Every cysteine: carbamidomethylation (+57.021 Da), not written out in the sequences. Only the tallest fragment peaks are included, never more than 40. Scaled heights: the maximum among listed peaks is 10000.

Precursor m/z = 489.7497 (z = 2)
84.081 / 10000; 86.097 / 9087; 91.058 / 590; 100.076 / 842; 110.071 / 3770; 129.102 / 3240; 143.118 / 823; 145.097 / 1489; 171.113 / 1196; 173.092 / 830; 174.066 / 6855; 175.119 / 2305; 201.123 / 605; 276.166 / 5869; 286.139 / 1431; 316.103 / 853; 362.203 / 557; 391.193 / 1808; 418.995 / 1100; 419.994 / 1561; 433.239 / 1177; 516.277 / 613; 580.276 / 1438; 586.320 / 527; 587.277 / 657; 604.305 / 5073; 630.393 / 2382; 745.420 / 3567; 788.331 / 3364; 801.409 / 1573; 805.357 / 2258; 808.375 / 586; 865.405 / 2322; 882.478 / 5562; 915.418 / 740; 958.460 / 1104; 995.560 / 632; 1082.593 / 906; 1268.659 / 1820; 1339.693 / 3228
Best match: LGDIM[+15.9949]AGASK
Conf.: 99%
Modified residues: oxidation on M5; Elemental formula: C40H71N11O15S; Monoisotopic mass: 977.4852 Da; Bond coverage: 6 of 9; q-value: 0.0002; Taxon: Candidatus Nitrosocaldus; Neutral mass: 977.485 Da; Stretches of unproven order: G7-K10
Ion assignments: 84.081 Imm-K-NH3 | 86.097 Imm-L/I | 129.102 y1-H2O | 143.118 a2 | 171.113 b2 | 286.139 b3 | 362.203 y4 | 433.239 y5 | 516.277 y6-CH4SO | 580.276 y6 | 801.409 y9-CH4SO | 865.405 y9

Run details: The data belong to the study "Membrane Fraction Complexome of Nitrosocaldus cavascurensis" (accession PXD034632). The analysed material came from Candidatus Nitrosocaldus cavascurensis. Sample details: material: cell membrane fraction; medium: freshwater medium with 1 mM ammonium chloride and 1 mM pyruvate; setting: bioreactor batch culture at 68 °C, pH 7.0; extract: n-dodecyl-beta-D-maltoside solubilized membrane proteins, blue-native PAGE gel bands. The digestion used trypsin. Measurements were performed with Q Exactive HF as the instrument. Fragment m/z values are singly charged equivalents where a charge could be assigned, and as recorded otherwise.